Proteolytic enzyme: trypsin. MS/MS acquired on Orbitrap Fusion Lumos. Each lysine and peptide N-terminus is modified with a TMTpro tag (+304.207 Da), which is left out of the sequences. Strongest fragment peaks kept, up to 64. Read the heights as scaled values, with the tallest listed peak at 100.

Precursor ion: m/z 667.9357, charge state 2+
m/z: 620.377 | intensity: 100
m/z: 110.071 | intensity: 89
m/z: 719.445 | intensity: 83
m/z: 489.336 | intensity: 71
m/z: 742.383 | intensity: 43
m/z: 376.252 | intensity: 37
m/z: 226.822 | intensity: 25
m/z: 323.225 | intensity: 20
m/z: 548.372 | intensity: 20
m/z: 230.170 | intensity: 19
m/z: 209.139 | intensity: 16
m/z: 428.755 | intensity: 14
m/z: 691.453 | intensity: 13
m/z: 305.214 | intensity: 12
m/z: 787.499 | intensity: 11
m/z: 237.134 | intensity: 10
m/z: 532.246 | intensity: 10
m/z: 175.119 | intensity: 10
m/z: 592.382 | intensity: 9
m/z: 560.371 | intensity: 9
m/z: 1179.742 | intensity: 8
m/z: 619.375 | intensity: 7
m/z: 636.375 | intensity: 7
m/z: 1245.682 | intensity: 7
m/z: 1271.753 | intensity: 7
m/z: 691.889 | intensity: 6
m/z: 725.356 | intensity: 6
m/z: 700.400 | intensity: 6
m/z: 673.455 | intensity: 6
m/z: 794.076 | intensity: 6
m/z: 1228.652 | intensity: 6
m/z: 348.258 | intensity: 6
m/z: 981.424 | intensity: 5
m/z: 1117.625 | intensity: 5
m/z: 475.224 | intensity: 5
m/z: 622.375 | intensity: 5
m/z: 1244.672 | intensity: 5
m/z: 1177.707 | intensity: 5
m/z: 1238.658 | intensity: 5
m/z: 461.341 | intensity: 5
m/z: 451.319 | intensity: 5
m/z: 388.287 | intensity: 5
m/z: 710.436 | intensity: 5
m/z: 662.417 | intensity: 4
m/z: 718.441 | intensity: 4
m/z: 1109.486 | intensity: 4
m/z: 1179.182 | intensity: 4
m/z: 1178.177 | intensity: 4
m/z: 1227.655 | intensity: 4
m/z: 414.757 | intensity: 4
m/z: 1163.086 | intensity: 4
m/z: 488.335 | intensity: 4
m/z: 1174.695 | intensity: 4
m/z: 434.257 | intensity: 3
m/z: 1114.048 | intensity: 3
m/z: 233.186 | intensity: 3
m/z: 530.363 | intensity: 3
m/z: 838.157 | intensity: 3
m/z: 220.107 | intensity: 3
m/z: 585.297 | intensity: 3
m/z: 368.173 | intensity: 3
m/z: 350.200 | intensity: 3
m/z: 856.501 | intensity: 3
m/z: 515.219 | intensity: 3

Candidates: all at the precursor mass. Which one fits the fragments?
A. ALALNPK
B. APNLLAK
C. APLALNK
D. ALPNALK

A, which is ALALNPK. The b and y ion matches total 8 for A, 2 for B, 2 for C and 3 for D.

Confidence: secure
Labelled peaks: {"cleaved tag": 305.214, "a1": 348.258, "b1": 376.252, "y1": 451.319, "a2": 461.341, "b2": 489.336, "y2-H2O": 530.363, "y2": 548.372, "b3": 560.371, "y3": 662.417, "b4": 673.455, "b5": 787.499}